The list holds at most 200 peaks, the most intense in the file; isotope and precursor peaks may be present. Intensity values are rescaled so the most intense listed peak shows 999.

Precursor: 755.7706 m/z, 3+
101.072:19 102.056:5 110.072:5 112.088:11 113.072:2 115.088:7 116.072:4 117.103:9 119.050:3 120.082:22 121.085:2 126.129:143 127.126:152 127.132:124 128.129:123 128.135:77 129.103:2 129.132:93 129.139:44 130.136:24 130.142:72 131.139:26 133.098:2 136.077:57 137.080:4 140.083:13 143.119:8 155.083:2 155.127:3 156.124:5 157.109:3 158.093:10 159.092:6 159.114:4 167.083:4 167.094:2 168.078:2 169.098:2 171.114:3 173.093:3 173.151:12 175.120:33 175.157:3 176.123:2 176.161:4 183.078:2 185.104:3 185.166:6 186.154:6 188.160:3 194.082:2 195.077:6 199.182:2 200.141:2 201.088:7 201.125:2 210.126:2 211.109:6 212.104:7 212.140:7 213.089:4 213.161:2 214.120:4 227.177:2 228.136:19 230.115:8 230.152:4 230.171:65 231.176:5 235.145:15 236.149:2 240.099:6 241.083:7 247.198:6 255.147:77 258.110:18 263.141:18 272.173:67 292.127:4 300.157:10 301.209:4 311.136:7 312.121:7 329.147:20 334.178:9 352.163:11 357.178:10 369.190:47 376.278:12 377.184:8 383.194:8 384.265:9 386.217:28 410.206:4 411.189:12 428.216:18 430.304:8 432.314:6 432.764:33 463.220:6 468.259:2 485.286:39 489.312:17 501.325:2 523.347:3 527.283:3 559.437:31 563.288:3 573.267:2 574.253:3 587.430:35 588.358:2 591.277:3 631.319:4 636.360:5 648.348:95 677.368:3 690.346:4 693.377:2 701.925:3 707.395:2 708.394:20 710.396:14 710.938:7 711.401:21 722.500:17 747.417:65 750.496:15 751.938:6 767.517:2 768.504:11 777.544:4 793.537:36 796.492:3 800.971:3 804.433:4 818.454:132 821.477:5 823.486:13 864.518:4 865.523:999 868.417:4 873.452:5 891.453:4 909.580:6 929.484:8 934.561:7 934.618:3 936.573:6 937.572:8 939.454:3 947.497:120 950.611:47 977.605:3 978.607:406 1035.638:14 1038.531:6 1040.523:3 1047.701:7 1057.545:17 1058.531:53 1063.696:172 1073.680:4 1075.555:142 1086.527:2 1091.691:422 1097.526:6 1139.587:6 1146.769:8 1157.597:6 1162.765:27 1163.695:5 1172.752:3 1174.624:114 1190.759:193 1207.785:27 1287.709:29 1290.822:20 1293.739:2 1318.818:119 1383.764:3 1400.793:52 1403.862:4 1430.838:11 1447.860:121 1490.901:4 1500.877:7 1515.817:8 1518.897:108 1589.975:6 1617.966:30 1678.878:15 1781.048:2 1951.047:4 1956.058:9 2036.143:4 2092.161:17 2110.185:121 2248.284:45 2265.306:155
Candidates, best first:
1. (tmt)-K(tmt)YDLIVQEAVYVNPR (confidence 99%)
Formula: C99[13C]8H171N23[15N]2O28; Error: -1.5 ppm; Bond coverage: 14 of 14; Protein: Hypothetical outer membrane protein (H16_A2046, Q0KA25); Location: 145-159; Species: Cupriavidus necator; Precursor neutral mass: 2264.290 Da; Residues whose order the peaks leave open: none
Interpreted peaks:
ion	m/z
y1	175.120
y2	272.173
y3	386.217
y4	485.286
y5	648.348
y6	747.417
y7	818.454
y8	947.497
y9	1075.555
y10	1174.624
y11	1287.709
y12	1400.793
y13	1515.817
y14	1678.878
b1	587.430
b2	750.496
b3	865.523
b4	978.607
b5	1091.691
b6	1190.759
b7	1318.818
b8	1447.860
b9	1518.897
b10	1617.966
y1-H2O	157.109
y1-NH3	158.093
y2-NH3	255.147
y3-NH3	369.190
y4-NH3	468.259
y5-NH3	631.319
y8-H2O	929.484
y9-H2O	1057.545
y9-NH3	1058.531
y10-NH3	1157.597
y12-NH3	1383.764
b5-H2O	1073.680
b6-H2O	1172.752
b8-NH3	1430.838
b9-H2O	1500.877
b10-NH3^2	800.971
a1	559.437
a2	722.500
a4	950.611
a5	1063.696
a6	1162.765
a7	1290.822
a9	1490.901
a10	1589.975
precursor	2265.306
int AV-CO	143.119
int AV	171.114
int EA-CO	173.093
int EA-H2O	183.078
int IV-CO	185.166
int LI-CO	199.182
int VQ-CO	200.141
int EA	201.088
int NP	212.104
int IV	213.161
int VN	214.120
int LI	227.177
int VQ	228.136
int QE-CO	230.115
int VY-CO	235.145
int QE-H2O	240.099
int QE	258.110
int VY	263.141
int EAV	300.157
int QEA-H2O	311.136
int QEA	329.147
int AVY	334.178
int VQE	357.178
int YVN	377.184
int VQEA	428.216
int EAVY	463.220
Q immonium	101.072
E immonium	102.056
R-NH3 immonium	112.088
Y immonium	136.077
cleaved tag	230.171
tag reporter	126.129
tag reporter	127.126
tag reporter	127.132
tag reporter	128.129
tag reporter	128.135
tag reporter	129.132
tag reporter	129.139
tag reporter	130.136
tag reporter	130.142
tag reporter	131.139
Y immonium iso1	137.080
y1 iso1	176.123
cleaved tag iso1	231.176
int VY-CO iso1	236.149

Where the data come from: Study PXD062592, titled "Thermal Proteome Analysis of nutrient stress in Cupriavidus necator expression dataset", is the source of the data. The sample is from Cupriavidus necator H16. Recorded for this sample: strain: H16; material: cells. Digest: trypsin. Acquisition instrument: Q Exactive. Multiply charged fragments may be listed at their singly charged m/z, since the data were charge-deconvoluted.